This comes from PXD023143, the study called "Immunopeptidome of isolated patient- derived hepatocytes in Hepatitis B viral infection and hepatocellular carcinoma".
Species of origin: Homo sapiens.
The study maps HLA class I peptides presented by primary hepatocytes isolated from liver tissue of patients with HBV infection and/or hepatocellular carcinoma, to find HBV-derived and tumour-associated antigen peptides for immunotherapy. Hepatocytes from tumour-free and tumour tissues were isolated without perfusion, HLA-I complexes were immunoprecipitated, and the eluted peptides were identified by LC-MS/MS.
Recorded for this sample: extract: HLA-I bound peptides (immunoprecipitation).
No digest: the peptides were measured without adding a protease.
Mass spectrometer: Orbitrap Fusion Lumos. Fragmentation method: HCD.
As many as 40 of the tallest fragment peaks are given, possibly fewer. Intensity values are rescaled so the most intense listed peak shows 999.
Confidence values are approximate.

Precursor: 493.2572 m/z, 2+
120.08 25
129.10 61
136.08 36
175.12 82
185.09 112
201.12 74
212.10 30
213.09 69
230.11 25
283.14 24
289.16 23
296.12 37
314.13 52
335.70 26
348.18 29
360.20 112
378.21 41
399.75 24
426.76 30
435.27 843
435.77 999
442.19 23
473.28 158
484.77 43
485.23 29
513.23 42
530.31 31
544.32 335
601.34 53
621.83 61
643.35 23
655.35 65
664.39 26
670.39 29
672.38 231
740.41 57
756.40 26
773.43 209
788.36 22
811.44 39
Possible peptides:
* DPTQAIANR (0.99)
Mods: none; Calculated mass: 984.4989 Da; Mass error: +1.0 ppm; Explained intensity: 38%; Backbone bonds with an ion: 7 of 8; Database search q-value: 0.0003; Source protein: Retinoblastoma-like protein 2 (RBL2, Q08999); Protein's organism: Homo sapiens; Stretches of unproven order: D1-P2
Labelled peaks: y1 175.12; a2 185.09; b2 213.09; y2 289.16; b3-H2O 296.12; b3 314.13; y3 360.20; y7-H2O 2+ 378.21; b4 442.19; y4 473.28; b5 513.23; y5 544.32; y6-NH3 655.35; y6 672.38; y7-NH3 756.40; y7 773.43